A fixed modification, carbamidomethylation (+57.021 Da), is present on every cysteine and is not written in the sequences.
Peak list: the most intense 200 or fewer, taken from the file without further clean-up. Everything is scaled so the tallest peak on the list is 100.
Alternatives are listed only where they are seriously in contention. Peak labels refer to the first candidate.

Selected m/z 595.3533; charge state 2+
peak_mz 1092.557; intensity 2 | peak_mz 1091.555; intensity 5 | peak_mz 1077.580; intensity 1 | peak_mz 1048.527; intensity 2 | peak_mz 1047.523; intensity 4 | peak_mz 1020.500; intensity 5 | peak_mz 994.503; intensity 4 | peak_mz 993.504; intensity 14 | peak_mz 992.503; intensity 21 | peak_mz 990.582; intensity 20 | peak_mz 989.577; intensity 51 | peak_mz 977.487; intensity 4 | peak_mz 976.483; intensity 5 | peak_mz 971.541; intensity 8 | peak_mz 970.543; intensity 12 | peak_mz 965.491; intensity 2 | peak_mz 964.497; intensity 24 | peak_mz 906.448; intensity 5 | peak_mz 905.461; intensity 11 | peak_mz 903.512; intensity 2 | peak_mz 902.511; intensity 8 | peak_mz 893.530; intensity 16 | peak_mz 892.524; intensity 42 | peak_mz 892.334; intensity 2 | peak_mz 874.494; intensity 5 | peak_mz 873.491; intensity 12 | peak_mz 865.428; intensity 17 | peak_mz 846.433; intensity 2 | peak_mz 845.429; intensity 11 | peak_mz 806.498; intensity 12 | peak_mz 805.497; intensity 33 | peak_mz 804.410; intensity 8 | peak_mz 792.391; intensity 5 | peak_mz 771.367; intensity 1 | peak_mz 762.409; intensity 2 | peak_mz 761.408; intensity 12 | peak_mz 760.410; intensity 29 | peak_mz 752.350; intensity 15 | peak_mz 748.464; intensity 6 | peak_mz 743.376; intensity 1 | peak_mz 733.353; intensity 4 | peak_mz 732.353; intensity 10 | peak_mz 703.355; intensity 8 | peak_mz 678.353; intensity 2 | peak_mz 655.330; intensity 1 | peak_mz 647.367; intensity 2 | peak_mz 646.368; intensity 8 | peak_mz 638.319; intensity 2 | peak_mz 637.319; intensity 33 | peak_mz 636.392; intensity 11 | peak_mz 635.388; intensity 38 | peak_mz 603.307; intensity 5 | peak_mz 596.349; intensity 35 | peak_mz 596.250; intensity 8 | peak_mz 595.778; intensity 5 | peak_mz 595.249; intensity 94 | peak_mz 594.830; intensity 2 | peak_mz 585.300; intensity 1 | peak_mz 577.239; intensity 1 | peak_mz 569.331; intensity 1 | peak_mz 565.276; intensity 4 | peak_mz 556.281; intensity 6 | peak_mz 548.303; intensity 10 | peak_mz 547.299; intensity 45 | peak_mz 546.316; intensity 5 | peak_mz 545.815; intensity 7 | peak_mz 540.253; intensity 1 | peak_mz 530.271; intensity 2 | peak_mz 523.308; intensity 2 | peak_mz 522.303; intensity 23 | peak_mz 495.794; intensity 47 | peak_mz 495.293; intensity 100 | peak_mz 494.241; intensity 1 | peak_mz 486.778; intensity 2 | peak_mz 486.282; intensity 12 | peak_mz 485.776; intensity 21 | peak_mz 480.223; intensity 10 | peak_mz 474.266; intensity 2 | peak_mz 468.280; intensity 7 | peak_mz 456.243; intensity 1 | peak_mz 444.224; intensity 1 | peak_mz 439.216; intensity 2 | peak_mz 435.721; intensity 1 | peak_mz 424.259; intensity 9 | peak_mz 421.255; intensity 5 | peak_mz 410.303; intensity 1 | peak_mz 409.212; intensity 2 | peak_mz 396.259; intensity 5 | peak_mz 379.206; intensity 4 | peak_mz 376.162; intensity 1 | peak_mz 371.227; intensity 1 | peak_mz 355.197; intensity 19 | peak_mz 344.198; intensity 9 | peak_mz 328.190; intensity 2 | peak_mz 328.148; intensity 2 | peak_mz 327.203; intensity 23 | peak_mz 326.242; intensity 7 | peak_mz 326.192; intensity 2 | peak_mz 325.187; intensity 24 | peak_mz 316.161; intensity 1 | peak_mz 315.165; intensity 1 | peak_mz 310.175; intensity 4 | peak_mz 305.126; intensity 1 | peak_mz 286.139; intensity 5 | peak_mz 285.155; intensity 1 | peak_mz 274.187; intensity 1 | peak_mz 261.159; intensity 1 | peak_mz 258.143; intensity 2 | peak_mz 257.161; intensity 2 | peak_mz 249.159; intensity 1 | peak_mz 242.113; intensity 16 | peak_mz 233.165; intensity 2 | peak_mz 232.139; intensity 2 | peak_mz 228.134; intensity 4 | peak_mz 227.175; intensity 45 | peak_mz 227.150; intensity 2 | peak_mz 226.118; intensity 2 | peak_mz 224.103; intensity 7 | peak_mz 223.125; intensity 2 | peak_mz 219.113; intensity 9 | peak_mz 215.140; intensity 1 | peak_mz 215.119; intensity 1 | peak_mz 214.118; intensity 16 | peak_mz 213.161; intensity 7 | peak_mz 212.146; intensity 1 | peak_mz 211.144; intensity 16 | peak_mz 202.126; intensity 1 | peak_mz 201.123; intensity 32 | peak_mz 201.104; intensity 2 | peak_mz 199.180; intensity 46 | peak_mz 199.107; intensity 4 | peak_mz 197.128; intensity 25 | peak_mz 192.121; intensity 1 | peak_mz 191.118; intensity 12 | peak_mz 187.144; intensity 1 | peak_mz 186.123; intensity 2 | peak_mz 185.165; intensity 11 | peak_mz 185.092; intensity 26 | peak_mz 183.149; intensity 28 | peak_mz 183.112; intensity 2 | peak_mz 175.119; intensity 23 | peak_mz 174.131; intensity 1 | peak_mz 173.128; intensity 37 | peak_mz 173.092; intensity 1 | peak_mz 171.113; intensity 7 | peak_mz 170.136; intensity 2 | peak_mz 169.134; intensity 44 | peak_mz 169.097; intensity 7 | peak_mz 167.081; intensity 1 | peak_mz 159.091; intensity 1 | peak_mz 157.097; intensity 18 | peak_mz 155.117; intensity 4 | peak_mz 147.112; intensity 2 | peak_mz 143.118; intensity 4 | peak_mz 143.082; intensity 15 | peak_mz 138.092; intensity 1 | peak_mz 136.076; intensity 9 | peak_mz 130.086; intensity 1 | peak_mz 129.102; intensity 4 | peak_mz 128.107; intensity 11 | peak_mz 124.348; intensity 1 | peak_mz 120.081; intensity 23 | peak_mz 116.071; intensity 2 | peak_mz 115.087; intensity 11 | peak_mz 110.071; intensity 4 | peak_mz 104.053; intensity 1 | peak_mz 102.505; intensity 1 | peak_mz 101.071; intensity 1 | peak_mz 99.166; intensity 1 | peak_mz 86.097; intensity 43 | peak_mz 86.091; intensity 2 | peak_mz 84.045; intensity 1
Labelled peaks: 175.119 -> y1 +R, 274.187 -> y2 +V, 421.255 -> y3 +F, 522.303 -> y4 +T, 635.388 -> y5 +I, 748.464 -> y6 +I, 805.497 -> y7 +G, 892.524 -> y8 +S, 989.577 -> y9 +P, 495.293 -> y9^2+, 545.815 -> y10^2+ +T, 201.123 -> b2 +VT, 257.161 -> y2-17, 183.112 -> b2-18, 173.128 -> a2, 224.103 -> int. PSG-18, 242.113 -> int. PSG, 258.143 -> int. SGI, 286.139 -> int. TPS, 355.197 -> int. PSGI, 371.227 -> int. SGII, 468.280 -> int. PSGII, 569.331 -> int. PSGIIT, 86.097 -> immonium L/I, 120.081 -> immonium F, 174.131 -> a2 isotope, 202.126 -> b2 isotope, 495.794 -> y9^2+ isotope, 523.308 -> y4 isotope, 546.316 -> y10^2+ isotope, 636.392 -> y5 isotope, 806.498 -> y7 isotope, 893.530 -> y8 isotope, 990.582 -> y9 isotope
Peptide candidates:
- VTPSGIITFVR - confident
Modifications: none | Formula: C55H92N14O15 | Theoretical neutral mass: 1188.6867 Da | Error: +4.5 ppm | Explained intensity: 36% | Cleavages seen: 10 of 10 | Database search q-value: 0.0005 | From protein: Motile sperm domain-containing protein 2 (PSYICH_LOCUS6164, A0A9P0CT26) | Residues: 296-306 | Observed mass: 1188.692 Da | Order taken from the database: none
Likely interfering peptide: FAPLNVPFQR, 2+, precursor 594.83. Ions: 219.113 -> b2, 547.299 -> y4, 646.368 -> y5, 760.410 -> y6, 873.491 -> y7, 970.543 -> y8

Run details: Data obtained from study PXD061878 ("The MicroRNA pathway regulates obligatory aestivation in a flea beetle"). The sample was obtained from Psylliodes chrysocephalus. Proteolytic enzyme: trypsin. For these measurements the instrument was Q Exactive and fragmentation was done by HCD.